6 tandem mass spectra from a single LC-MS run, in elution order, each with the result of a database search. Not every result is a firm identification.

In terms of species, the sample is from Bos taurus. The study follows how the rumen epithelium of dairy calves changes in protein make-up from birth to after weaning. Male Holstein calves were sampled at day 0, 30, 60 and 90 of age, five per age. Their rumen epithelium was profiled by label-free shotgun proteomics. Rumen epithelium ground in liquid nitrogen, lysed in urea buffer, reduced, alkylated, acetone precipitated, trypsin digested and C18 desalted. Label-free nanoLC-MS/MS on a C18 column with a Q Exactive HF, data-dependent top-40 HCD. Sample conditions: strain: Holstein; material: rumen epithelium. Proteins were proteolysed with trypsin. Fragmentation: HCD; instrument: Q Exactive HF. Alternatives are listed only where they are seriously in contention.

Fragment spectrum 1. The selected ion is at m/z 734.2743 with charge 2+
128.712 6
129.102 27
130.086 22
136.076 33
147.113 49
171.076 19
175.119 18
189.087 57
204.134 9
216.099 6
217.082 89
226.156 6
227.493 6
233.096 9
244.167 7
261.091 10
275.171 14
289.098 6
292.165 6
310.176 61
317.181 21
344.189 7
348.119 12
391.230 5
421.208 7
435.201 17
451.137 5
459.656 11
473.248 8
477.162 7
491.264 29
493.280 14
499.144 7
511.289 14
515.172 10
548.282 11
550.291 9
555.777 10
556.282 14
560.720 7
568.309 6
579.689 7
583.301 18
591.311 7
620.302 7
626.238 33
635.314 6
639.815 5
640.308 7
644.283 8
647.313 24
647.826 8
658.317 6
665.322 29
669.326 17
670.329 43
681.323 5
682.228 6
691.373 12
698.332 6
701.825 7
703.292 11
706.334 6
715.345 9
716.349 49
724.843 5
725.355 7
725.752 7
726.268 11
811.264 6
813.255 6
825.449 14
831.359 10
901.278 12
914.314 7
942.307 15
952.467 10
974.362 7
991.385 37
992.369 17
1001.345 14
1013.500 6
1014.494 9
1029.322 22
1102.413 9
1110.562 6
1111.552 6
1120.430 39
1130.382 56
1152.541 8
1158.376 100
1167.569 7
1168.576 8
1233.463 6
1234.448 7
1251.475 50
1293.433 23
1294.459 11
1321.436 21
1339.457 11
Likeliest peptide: unassigned

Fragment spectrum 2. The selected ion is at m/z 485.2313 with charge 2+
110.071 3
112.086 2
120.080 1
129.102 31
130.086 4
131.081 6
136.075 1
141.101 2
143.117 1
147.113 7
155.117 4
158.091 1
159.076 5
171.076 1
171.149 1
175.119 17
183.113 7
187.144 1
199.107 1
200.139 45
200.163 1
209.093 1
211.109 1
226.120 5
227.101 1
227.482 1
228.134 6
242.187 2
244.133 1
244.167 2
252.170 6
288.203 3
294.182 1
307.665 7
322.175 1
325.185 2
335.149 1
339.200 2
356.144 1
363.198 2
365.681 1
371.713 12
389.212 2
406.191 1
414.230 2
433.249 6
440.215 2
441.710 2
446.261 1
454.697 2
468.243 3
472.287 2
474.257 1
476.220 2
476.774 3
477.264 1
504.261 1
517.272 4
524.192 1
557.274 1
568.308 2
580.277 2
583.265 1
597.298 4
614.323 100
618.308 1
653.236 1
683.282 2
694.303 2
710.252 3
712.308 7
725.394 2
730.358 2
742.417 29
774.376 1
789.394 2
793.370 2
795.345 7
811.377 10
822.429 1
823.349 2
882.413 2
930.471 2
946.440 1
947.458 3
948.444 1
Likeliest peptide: SAVEDEGLK and a sodium ion in place of a proton (+21.982 Da), position not fixed by the fragments (prob. 0.40)
Peak annotations: 129.102 y1-H2O, 130.086 y1-NH3, 131.081 a2, 147.113 y1, 159.076 b2, 242.187 y2-H2O, 406.191 y7^2, 441.710 y8^2, 446.261 y4, 476.220 precursor-H2O^2, 524.192 b5, 583.265 y5, 653.236 b6, 694.303 y6-H2O, 710.252 b7, 712.308 y6, 793.370 y7-H2O, 795.345 a8, 811.377 y7, 823.349 b8, 882.413 y8

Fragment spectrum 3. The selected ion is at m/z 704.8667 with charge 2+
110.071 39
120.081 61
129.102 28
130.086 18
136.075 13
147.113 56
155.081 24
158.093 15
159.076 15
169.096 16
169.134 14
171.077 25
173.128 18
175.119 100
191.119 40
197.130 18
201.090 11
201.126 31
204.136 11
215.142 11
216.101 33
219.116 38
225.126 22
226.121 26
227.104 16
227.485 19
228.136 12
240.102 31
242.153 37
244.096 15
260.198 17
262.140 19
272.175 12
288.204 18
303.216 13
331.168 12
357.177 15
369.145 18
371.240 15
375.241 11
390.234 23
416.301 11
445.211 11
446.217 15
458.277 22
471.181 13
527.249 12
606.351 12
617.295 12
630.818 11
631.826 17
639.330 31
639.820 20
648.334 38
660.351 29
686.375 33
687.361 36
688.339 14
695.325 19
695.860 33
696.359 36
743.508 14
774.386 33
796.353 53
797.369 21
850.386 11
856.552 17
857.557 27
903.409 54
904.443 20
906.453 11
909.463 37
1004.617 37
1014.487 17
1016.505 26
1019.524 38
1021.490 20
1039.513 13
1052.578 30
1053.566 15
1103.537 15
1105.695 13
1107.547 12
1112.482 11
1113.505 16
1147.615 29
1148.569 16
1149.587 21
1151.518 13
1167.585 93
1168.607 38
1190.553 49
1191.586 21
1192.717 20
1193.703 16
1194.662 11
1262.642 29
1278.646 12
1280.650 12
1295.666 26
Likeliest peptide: IQDAEIVLDKDK with a sodium ion in place of a proton (+21.982 Da); the site is not settled (prob. 0.90)
Peak annotations: 130.086 y1-NH3, 147.113 y1, 225.126 b2-NH3, 242.153 b2, 262.140 y2, 357.177 b3, 390.234 y3, 527.249 y4, 631.826 b11^2, 639.330 y11-H2O^2, 639.820 y11-NH3^2, 648.334 y11^2, 695.860 precursor-H2O^2, 696.359 precursor-NH3^2, 1019.524 b9, 1052.578 y9, 1147.615 b10, 1149.587 y10-H2O, 1167.585 y10, 1262.642 b11, 1278.646 y11-NH3, 1295.666 y11

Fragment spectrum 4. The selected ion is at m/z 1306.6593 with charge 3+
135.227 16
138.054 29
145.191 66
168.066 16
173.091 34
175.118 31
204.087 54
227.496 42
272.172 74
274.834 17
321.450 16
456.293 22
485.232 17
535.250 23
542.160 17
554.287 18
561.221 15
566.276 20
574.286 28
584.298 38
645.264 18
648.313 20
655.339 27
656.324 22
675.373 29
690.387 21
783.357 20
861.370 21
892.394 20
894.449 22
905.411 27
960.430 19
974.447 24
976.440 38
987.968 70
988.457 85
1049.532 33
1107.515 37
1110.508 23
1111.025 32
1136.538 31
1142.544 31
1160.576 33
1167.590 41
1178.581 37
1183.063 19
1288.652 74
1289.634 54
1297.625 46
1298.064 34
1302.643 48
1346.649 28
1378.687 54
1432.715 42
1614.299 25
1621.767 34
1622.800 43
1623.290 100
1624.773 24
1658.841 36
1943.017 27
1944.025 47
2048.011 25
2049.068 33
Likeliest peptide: TAVGSSVAPGNIATSPSSPTSPTLDATASLEMNNPHAIPR selected as M+1 (prob. 0.80); alternatively TAVGSSVAPGN[Deamidated]IATSPSSPTSPTLDATASLEMNNPHAIPR (prob. 0.05)
Deamidation and a 13C precursor both add about 1 Da.
Peak annotations under the best match: 173.091 b2, 175.118 y1, 272.172 y2, 456.293 y4, 485.232 b6-H2O, 584.298 b7-H2O, 655.339 b8-H2O, 1049.532 y9, 1160.576 y10-H2O, 1178.581 y10, 1302.643 y25^2, 1378.687 y12, 1432.715 y13-NH3, 1614.299 y32-NH3^2, 1622.800 y32^2, 1623.290 y32^2+i, 2048.011 y19

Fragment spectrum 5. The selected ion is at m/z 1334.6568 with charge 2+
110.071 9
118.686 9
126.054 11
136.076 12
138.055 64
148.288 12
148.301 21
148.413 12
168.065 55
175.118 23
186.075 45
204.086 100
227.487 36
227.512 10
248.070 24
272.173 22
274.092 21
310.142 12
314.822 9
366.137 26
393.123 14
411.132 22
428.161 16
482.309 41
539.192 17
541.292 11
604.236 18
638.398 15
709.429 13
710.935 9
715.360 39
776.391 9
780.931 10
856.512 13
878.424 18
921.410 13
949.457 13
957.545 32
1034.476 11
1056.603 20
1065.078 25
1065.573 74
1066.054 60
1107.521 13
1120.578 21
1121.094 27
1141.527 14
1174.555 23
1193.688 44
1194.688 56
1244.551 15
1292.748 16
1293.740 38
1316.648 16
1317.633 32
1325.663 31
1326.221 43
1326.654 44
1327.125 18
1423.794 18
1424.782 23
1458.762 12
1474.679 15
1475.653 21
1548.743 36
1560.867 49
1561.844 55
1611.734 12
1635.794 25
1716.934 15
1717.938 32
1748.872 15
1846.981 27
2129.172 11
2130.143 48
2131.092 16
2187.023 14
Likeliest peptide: C[Carbamidomethyl]SYQPSVEGVHMVHVTFAGVPIPR selected as M+1 (prob. 0.99)
Cleavages seen: 16 of 23
Peak annotations: 110.071 imm H, 136.076 imm Y, 175.118 y1, 248.070 b2, 272.173 y2, 393.123 b3-H2O, 411.132 b3, 482.309 y4, 539.192 b4, 638.398 y6, 709.429 y7, 780.931 y14^2, 856.512 y8, 957.545 y9, 1056.603 y10, 1065.078 y20^2, 1065.573 y20^2+i, 1120.578 y21-NH3^2, 1193.688 y11, 1194.688 y11+i, 1244.551 b11, 1292.748 y12, 1293.740 y12+i, 1325.663 precursor-NH3^2, 1423.794 y13, 1560.867 y14, 1611.734 b14, 1716.934 y16, 1717.938 y16+i, 2129.172 y20

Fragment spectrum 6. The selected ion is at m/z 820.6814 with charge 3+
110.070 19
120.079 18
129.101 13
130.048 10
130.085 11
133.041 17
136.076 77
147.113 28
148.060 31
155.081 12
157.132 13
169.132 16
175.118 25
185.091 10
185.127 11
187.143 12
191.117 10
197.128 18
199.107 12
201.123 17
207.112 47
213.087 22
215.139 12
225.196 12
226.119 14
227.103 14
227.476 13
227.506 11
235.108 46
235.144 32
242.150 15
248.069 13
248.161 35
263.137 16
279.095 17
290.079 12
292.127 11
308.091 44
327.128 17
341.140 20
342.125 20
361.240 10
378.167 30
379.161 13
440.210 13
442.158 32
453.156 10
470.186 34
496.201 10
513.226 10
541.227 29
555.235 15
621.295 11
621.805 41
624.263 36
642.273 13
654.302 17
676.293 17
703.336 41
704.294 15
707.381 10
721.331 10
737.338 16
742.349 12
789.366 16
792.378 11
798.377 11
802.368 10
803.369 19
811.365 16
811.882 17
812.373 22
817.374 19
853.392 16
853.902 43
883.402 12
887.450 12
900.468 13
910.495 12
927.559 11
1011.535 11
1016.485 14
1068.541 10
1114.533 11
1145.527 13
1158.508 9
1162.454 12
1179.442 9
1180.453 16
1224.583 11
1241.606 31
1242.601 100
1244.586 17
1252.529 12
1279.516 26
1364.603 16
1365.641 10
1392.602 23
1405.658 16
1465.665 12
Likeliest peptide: VYDYYLPDEQATIQYSDSC[Carbamidomethyl]E selected as M+1 (prob. 0.90)
Cleavages seen: 8 of 19
Peak annotations: 130.048 y1-H2O, 136.076 imm Y, 148.060 y1, 235.144 a2, 263.137 b2, 290.079 y2-H2O, 308.091 y2, 378.167 b3, 541.227 b4, 676.293 a5, 704.294 b5, 817.374 b6, 1158.508 b9